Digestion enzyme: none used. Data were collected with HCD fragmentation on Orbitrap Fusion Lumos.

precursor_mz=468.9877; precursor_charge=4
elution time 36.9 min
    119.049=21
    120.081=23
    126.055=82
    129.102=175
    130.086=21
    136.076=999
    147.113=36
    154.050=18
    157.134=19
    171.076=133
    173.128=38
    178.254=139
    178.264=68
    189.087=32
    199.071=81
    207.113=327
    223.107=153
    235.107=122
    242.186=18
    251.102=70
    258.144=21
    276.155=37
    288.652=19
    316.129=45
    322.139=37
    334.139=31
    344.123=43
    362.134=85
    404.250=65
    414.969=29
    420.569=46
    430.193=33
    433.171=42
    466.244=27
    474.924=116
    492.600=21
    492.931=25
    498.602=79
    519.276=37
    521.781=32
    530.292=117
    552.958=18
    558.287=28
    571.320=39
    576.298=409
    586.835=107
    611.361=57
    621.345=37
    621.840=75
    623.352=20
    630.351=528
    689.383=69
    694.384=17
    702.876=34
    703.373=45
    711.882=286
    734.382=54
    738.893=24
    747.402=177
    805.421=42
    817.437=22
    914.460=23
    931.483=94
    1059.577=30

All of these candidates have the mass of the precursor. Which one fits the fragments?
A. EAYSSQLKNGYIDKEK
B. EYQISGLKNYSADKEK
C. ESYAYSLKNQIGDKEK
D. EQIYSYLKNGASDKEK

Candidate C. Matches (b and y ions) = 7 for A, 4 for B, 20 for C and 5 for D.

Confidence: 99%
Fragment assignments: 129.10 y1-H2O | 130.09 y1-NH3 | 136.08 imm. Y | 147.11 y1 | 189.09 a2 | 199.07 b2-H2O | 207.11 int YA-CO | 223.11 int SY-CO | 235.11 int YA | 242.19 int LK | 251.10 int SY | 258.14 y2-H2O | 276.16 y2 | 288.65 y5²⁺ | 322.14 int SYA | 362.13 b3-H2O | 404.25 y3 | 414.97 y14⁴⁺ | 420.57 y11³⁺ | 430.19 int GDKE | 433.17 b4-H2O | 466.24 y8²⁺ | 474.92 y12³⁺ | 498.60 y13³⁺ | 519.28 y4 | 521.78 y9-NH3²⁺ | 530.29 y9²⁺ | 552.96 y14³⁺ | 558.29 y5-H2O | 576.30 y5 | 586.84 y10²⁺ | 621.35 y11-H2O²⁺ | 621.84 y11-NH3²⁺ | 630.35 y11²⁺ | 689.38 y6 | 702.88 y12-H2O²⁺ | 703.37 y12-NH3²⁺ | 711.88 y12²⁺ | 738.89 y13-NH3²⁺ | 747.40 y13²⁺ | 817.44 y7 | 914.46 y8-NH3 | 931.48 y8 | 1059.58 y9